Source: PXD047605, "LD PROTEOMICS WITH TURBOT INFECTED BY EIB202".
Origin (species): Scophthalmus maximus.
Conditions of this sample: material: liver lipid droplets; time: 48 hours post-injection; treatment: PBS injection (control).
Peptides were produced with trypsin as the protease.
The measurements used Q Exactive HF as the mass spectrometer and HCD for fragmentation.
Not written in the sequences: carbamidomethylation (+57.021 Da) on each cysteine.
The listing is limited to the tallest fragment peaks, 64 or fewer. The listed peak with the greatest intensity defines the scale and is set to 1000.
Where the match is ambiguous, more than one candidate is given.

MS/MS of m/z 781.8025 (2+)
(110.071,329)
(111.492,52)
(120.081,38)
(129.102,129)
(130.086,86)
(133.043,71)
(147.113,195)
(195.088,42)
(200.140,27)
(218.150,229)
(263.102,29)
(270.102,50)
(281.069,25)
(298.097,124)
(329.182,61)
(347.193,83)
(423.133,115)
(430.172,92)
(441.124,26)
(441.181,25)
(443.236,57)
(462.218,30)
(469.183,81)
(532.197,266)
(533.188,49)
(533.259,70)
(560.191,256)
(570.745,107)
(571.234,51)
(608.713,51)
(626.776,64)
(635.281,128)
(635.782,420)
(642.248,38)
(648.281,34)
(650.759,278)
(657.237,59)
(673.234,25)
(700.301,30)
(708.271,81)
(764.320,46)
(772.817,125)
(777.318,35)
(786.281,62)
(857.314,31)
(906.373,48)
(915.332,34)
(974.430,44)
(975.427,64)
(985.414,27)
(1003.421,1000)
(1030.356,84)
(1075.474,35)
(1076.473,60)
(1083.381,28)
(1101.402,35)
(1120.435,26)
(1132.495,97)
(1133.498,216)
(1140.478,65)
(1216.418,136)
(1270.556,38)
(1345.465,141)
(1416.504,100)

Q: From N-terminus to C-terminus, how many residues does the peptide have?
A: 13 residues.

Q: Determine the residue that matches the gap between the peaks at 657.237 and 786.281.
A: Spacing 129.044 -> glutamate (E), residue mass 129.043.

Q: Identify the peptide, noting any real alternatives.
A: FDCHPEEDADEAK [90%]

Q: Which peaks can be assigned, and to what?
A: {"110.071": "imm(H)", "120.081": "imm(F)", "129.102": "y1-H2O", "130.086": "y1-NH3", "133.043": "imm(C(cam))", "147.113": "y1", "200.140": "y2-H2O", "218.150": "y2", "263.102": "b2", "270.102": "internal-CH-CO", "298.097": "internal-CH", "329.182": "y3-H2O", "347.193": "y3", "423.133": "b3", "462.218": "y4", "532.197": "a4", "533.259": "y5", "560.191": "b4", "570.745": "y10 2+", "608.713": "b10 2+", "642.248": "y11-NH3 2+", "648.281": "y6", "650.759": "y11 2+", "657.237": "b5", "673.234": "b11 2+", "708.271": "y12 2+", "777.318": "y7", "786.281": "b6", "906.373": "y8", "915.332": "b7", "985.414": "y9-H2O", "1003.421": "y9", "1030.356": "b8", "1083.381": "b9-H2O", "1101.402": "b9", "1140.478": "y10", "1216.418": "b10", "1345.465": "b11", "1416.504": "b12"}
Likely co-fragmented peptide: YEHGTGCWQGPNR, 2+, precursor 781.33. Ions: b3 430.172, y4 443.236, y8 974.430, y9 1075.474, y10 1132.495